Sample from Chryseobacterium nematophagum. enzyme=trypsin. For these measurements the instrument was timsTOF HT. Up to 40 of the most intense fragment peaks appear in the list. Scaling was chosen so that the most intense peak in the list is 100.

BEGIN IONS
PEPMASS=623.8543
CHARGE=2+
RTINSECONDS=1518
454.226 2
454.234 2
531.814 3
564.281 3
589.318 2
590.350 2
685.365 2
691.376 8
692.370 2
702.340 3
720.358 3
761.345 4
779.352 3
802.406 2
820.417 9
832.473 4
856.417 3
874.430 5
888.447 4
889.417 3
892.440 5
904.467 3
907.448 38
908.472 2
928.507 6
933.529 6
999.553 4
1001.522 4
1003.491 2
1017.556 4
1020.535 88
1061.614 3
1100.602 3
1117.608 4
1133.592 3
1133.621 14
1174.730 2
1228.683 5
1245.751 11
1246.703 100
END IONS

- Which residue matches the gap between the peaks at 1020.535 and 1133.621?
  Taking the difference yields 113.086, in agreement with leucine or isoleucine (L/I), residue mass 113.084.

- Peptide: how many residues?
  It has 11 residues.

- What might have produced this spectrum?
  LILSETRDATK (prob. 99%)

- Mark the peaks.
  454.226 [y8²⁺], 691.376 [y6], 802.406 [y7-H2O], 820.417 [y7], 907.448 [y8], 928.507 [b8], 999.553 [b9], 1003.491 [y9-NH3], 1020.535 [y9], 1100.602 [b10], 1133.621 [y10], 1246.703 [precursor]

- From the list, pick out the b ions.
  b8, b9 and b10.